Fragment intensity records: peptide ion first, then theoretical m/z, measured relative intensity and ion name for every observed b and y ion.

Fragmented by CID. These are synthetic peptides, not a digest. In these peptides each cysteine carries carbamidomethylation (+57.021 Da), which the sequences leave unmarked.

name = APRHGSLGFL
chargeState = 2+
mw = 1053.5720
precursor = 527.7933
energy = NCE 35
Product m/z	Int.	label
983.542	1	y9
923.485	3	b9
886.489	1	y8
776.416	9	b8
730.388	4	y7
719.395	9	b7
606.311	4	b6
593.329	1	y6
536.308	1	y5
519.279	35	b5
492.275	5	y9++
462.257	100	b4
462.246	100	b9++
449.276	2	y4
388.712	16	b8++
365.698	1	y7++
360.201	3	b7++
336.192	1	y3
325.198	2	b3
303.659	1	b6++
279.170	5	y2
260.143	1	b5++
169.097	1	b2

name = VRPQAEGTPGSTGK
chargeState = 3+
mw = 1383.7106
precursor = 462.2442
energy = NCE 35
Product m/z	Int.	label
1080.543	1	b11
1032.496	1	y11
993.511	1	b10
936.490	1	b9
904.437	1	y10
839.437	11	b8
833.400	1	y9
738.389	3	b7
704.357	15	y8
681.368	14	b6
647.336	4	y7
643.328	1	y13++
619.810	7	b13++
591.299	2	b12++
565.278	7	y12++
552.325	16	b5
546.288	57	y6
540.775	1	b11++
497.259	1	b10++
481.288	11	b4
468.749	1	b9++
452.722	2	y10++
449.235	9	y5
420.222	100	b8++
417.204	2	y9++
392.214	1	y4
369.698	8	b7++
353.230	2	b3
352.682	3	y8++
341.188	45	b6++
324.172	3	y7++
305.182	1	y3
276.666	17	b5++
273.648	36	y6++
256.177	10	b2
241.148	1	b4++
225.121	1	y5++
204.134	2	y2
196.611	1	y4++
177.118	1	b3++
153.095	1	y3++
147.113	1	y1

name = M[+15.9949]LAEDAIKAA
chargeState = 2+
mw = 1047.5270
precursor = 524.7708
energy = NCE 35
Product m/z	Int.	label
959.487	2	b9
901.499	2	y9
888.450	29	b8
788.415	66	y8
760.355	64	b7
717.378	42	y7
647.271	11	b6
588.335	20	y6
576.233	8	b5
480.247	100	b9++
473.308	12	y5
461.206	15	b4
451.253	1	y9++
444.728	18	b8++
402.271	10	y4
394.711	1	y8++
359.193	1	y7++
332.164	23	b3
289.187	46	y3
261.127	36	b2
237.158	1	y5++
161.092	7	y2

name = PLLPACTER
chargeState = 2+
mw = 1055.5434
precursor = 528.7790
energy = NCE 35
Product m/z	Int.	label
959.498	2	y8
882.439	1	b8
846.414	26	y7
753.396	1	b7
733.330	100	y6
652.349	1	b6
636.277	2	y5
565.240	1	y4
492.318	1	b5
480.253	1	y8++
423.711	17	y7++
421.281	1	b4
405.209	1	y3
367.169	4	y6++
324.228	31	b3
318.642	1	y5++
304.162	1	y2
283.124	1	y4++
211.144	31	b2
175.119	1	y1

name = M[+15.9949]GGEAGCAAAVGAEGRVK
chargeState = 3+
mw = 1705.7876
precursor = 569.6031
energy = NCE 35
Product m/z	Int.	label
1248.498	1	b14
1245.637	1	y13
1119.456	1	b13
1048.419	1	b12
1028.585	1	y11
991.397	1	b11
957.548	1	y10
892.329	3	b10
886.510	1	y9
821.292	1	b9
815.473	3	y8
780.848	36	b17++
780.383	36	y17++
751.873	52	y16++
750.255	1	b8
731.314	1	b16++
723.362	36	y15++
716.405	12	y7
679.217	1	b7
659.383	93	y6
658.841	93	y14++
623.322	100	y13++
594.811	9	y12++
588.346	3	y5
519.187	1	b6
514.796	10	y11++
479.277	4	y10++
462.165	5	b5
459.304	3	y4
443.759	4	y9++
408.240	3	y8++
391.128	10	b4
358.706	4	y7++
330.195	1	y6++
294.677	1	y5++
262.086	3	b3
246.181	1	y2
230.156	1	y4++
205.064	8	b2

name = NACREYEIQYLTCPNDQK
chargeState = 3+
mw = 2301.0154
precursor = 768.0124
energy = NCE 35
Product m/z	Int.	label
1701.736	1	b13
1541.705	3	b12
1440.658	3	b11
1379.662	1	y11
1327.574	8	b10
1266.578	2	y10
1164.510	18	b9
1138.520	18	y9
1094.494	1	y17++
1058.975	4	y16++
1036.452	13	b8
975.456	25	y8
923.368	16	b7
900.909	5	y14++
899.898	2	b14++
862.372	70	y7
851.372	63	b13++
794.325	6	b6
771.356	3	b12++
761.325	34	y6
754.856	6	y12++
720.832	100	b11++
690.335	9	y11++
664.290	95	b10++
633.793	9	y10++
631.262	3	b5
601.294	74	y5
582.759	35	b9++
569.763	10	y9++
518.729	17	b8++
504.241	5	y4
502.219	2	b4
488.232	7	y8++
462.187	2	b7++
431.690	3	y7++
390.198	5	y3
381.166	2	y6++
346.118	1	b3
316.134	1	b5++
301.151	1	y5++
275.171	4	y2

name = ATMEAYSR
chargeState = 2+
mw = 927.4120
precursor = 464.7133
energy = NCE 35
Product m/z	Int.	label
857.382	1	y7
756.334	70	y6
754.308	3	b7
667.276	8	b6
625.294	48	y5
504.212	17	b5
496.251	43	y4
433.175	20	b4
429.195	12	y7++
425.214	45	y3
378.671	100	y6++
313.151	1	y5++
304.133	3	b3
262.151	14	y2
175.119	3	y1
173.092	20	b2

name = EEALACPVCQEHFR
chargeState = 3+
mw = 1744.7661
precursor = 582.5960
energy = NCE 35
Product m/z	Int.	label
1072.499	1	y8
808.869	1	y13++
744.348	8	y12++
716.347	1	y5
708.829	10	y11++
652.287	100	y10++
616.769	72	y9++
536.753	45	y8++
514.251	1	b5
488.227	1	y7++
459.246	1	y3
443.214	1	b4
438.693	1	y6++
330.130	1	b3
322.187	1	y2
259.092	1	b2
230.127	1	y3++

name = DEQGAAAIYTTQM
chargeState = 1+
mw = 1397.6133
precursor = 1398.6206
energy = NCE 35
Product m/z	Int.	label
1283.594	3	y12
1249.570	82	b12
1154.551	8	y11
1121.511	44	b11
1026.492	6	y10
1020.463	46	b10
969.471	3	y9
919.416	82	b9
898.434	7	y8
827.397	16	y7
756.360	100	y6
756.352	100	b8
643.276	32	y5
643.268	32	b7
572.231	3	b6
501.194	1	b5
480.212	1	y4
430.157	1	b4

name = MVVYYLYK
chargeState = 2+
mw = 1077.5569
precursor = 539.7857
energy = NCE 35
Product m/z	Int.	label
947.524	9	y7
932.459	2	b7
848.455	100	y6
769.395	3	b6
749.387	24	y5
656.311	1	b5
586.324	5	y4
493.248	2	b4
474.265	1	y7++
424.731	3	y6++
423.260	1	y3
375.197	1	y5++
330.185	6	b3
310.176	3	y2
231.116	27	b2

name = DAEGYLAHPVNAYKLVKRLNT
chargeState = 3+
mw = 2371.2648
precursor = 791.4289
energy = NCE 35
Product m/z	Int.	label
1741.891	1	b16
1652.959	1	y14
1529.738	1	b14
1515.901	3	y13
1418.848	2	y12
1401.643	5	b13
1319.779	1	y11
1238.580	3	b12
1205.736	1	y10
1167.543	1	b11
1134.699	2	y9
1127.111	1	b20++
1093.608	10	y19++
1070.089	1	b19++
1053.500	1	b10
1029.086	37	y18++
1013.547	2	b18++
1000.576	17	y17++
971.636	5	y8
954.432	1	b9
935.497	1	b17++
919.044	69	y16++
871.449	3	b16++
857.379	14	b8
843.541	15	y7
826.983	74	y14++
821.915	4	b15++
758.454	100	y13++
730.457	15	y6
720.320	10	b7
709.928	3	y12++
701.325	1	b13++
660.393	3	y11++
649.283	6	b6
631.389	13	y5
619.794	1	b12++
603.372	2	y10++
584.275	1	b11++
567.853	2	y9++
536.199	6	b5
527.254	1	b10++
503.294	5	y4
486.322	3	y8++
429.193	1	b8++
422.274	2	y7++
373.135	3	b4
347.193	1	y3
316.198	2	y5++
316.114	2	b3
252.150	1	y4++
234.108	1	y2

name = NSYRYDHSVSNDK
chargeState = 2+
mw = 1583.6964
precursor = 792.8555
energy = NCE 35
Product m/z	Int.	label
1470.661	1	y12
1438.598	5	b12
1383.629	1	y11
1323.571	5	b11
1220.565	1	y10
1209.528	4	b10
1122.496	36	b9
1064.464	6	y9
1023.428	9	b8
936.396	26	b7
901.401	4	y8
799.337	52	b6
786.374	36	y7
735.834	4	y12++
719.803	100	b12++
692.318	5	y11++
684.310	6	b5
662.289	10	b11++
649.315	18	y6
610.786	1	y10++
605.268	3	b10++
562.283	18	y5
532.736	1	y9++
521.247	11	b4
512.218	6	b8++
468.702	2	b7++
463.215	24	y4
451.204	1	y8++
376.183	4	y3
365.146	2	b3
325.161	1	y6++
262.140	3	y2